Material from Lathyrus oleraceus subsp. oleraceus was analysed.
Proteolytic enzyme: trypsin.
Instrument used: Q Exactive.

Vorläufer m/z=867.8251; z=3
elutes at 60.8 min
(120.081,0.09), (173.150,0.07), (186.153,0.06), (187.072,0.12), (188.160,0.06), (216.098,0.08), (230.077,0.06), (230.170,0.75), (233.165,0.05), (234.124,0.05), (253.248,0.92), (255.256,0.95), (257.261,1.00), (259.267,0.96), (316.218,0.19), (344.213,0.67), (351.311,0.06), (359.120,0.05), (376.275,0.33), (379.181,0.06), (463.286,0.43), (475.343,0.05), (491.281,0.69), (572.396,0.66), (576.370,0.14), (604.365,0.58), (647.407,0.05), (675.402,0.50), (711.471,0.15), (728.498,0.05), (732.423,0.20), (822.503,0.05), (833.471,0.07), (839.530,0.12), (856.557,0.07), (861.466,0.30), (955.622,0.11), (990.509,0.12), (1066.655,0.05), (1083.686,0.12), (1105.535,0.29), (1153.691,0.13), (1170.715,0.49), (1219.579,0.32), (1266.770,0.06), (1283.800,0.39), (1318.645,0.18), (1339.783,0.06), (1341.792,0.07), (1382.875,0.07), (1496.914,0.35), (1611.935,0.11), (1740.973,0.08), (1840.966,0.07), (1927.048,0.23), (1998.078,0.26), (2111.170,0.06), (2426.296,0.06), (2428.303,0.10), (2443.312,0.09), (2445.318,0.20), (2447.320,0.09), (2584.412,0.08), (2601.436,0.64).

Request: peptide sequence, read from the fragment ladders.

Neutral mass 2600.453 Da (precursor m/z 867.8251, 3+).

y ions read from the C-terminal end; the starting point is water plus a proton (19.018):
y1 376.275: +357.257 = K(+229.16)
y2 475.343: +99.068 = V
y3 572.396: +97.053 = P
y4 728.498: +156.102 = R
y5 856.557: +128.059 = Q
y6 955.622: +99.065 = V
y7 1083.686: +128.064 = Q
y8 1170.715: +87.029 = S
y9 1283.800: +113.085 = L/I
y10 1382.875: +99.075 = V
y11 1496.914: +114.039 = N
y12 1611.935: +115.021 = D
y13 1740.973: +129.038 = E
y 1927.048: +186.075 = tentatively W, or A + D, or E + G, order unknown
y 1998.078: +71.030 = A
y 2111.170: +113.092 = L/I
From the final y ion to the whole peptide (MH+): 490.29 = tentatively F + N, after taking off the terminal +229.16, order unknown

b ladder from the N-terminus, baseline proton = 1.007:
b1 344.213: +343.206 = N with the terminal +229.16
b2 491.281: +147.068 = F
b3 604.365: +113.084 = L/I
b4 675.402: +71.037 = A
b5 732.423: +57.021 = G
b6 861.466: +129.043 = E
b7 990.509: +129.043 = E
b8 1105.535: +115.026 = D
b9 1219.579: +114.044 = N
b10 1318.645: +99.066 = V

The spectrum matches [TMT6plex]-NFLAGEEDNVISQVQRPVK[TMT6plex], whose calculated mass is 2600.433 Da. The masses do not tell L from I, so that choice is not read from the ladders.

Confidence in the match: fairly high
Labelled peaks: whole tag = 230.170 | b2 = 491.281 | b1 = 344.213 | y3 = 572.396 | precursor = 2601.436 | b3 = 604.365 | b4 = 675.402 | y8 = 1170.715 | a2 = 463.286 | y9 = 1283.800 | y11 = 1496.914 | y1 = 376.275 | b9 = 1219.579 | b6 = 861.466 | b8 = 1105.535 | y16 = 1998.078 | y15 = 1927.048 | b5 = 732.423 | a1 = 316.218 | b10 = 1318.645 | y4-NH3 = 711.471 | a3 = 576.370 | y8-NH3 = 1153.691 | y5-NH3 = 839.530 | y7 = 1083.686 | b7 = 990.509 | int GE = 187.072 | y12 = 1611.935 | y6 = 955.622 | imm F = 120.081 | int SQ = 216.098 | y13 = 1740.973 | y5 = 856.557 | y10 = 1382.875 | a6 = 833.471 | y17 = 2111.170 | y9-NH3 = 1266.770 | int DN = 230.077 | y2 = 475.343 | y7-NH3 = 1066.655 | y4 = 728.498 | a4 = 647.407 | int EDN = 359.120